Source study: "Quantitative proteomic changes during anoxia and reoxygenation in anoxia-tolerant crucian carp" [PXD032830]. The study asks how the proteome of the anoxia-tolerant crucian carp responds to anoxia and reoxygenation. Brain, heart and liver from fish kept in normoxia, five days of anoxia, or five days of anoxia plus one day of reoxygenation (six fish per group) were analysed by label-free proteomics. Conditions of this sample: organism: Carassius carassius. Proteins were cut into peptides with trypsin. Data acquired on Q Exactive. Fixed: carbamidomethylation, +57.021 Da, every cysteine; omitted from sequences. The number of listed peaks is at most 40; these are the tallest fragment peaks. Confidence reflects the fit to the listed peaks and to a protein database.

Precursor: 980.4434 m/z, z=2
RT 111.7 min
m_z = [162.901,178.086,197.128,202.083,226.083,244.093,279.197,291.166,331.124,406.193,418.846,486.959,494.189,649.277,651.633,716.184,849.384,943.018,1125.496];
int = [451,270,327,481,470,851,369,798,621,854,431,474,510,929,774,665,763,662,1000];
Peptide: YSNEIDLFESIDQDGSK
Confidence: high
Mods: none
Molecular formula: C84H126N20O34
Matched intensity: 62%
Bonds covered: 6 of 16
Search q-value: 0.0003
Measured neutral mass: 1958.872 Da
Order not shown by the fragments: Y1-E4, I5-L7, F8-E9, S10-I11, D12-Q13, G15-K17
Fragment ions: y3+ at 291.166; y4+ at 406.193; y6+ at 649.277; y8+ at 849.384; y10+ at 1125.496; b4+ at 494.189; internal SN at 202.083; internal NE-H2O at 226.083; internal NE at 244.093; internal SNE at 331.124